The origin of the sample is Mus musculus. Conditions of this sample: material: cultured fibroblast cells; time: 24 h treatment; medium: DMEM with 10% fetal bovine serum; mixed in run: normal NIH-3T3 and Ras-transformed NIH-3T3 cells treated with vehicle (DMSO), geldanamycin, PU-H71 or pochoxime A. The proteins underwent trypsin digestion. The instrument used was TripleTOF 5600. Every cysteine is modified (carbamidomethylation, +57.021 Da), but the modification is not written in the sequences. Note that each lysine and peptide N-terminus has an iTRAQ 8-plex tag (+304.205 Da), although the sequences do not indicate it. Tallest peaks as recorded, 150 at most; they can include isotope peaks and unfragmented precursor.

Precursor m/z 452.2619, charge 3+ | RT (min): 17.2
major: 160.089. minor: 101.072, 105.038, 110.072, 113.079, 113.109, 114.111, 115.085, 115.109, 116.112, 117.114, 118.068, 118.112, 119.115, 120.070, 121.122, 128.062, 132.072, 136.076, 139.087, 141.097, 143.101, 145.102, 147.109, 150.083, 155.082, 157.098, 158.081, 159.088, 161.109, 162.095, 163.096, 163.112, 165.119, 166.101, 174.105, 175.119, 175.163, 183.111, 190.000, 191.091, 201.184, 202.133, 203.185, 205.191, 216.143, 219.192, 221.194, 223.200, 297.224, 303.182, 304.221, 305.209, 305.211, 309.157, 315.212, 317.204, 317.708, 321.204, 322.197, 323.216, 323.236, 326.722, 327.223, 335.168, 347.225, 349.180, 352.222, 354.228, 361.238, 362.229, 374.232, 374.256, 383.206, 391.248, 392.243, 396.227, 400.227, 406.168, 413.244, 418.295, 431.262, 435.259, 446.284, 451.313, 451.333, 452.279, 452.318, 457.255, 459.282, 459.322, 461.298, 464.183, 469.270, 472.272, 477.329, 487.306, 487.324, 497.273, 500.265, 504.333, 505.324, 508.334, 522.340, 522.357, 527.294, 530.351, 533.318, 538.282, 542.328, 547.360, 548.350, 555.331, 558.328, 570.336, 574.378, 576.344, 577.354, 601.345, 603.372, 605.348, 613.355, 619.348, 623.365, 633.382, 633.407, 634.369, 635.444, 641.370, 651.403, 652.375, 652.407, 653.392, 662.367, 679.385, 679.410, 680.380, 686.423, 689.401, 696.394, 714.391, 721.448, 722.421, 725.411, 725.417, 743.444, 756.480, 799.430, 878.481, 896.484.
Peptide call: GPPGTAGIPGAR
Estimated probability: 90%
Modified residues: only the fixed ones; Molecular formula: C52[13C]7H99N18[15N]O17; Monoisotopic mass: 1353.7672 Da; Backbone bonds with an ion: 9 of 11; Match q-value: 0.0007; Taxon: Mus musculus
Peak annotations: tag reporter = 113.109, tag reporter = 114.111, tag reporter = 115.109, tag reporter = 116.112, tag reporter = 117.114, tag reporter = 118.112, tag reporter = 119.115, tag reporter = 121.122, y1 = 175.119, y3 = 303.182, whole tag = 305.209, b1 = 362.229, y4-17 = 383.206, y4 = 400.227, b2 = 459.282, y11^2 = 497.273, y6 = 570.336, b4 = 613.355, y7 = 641.370, b5-18 = 696.394, b5 = 714.391, y9 = 799.430, y10-18 = 878.481, y10 = 896.484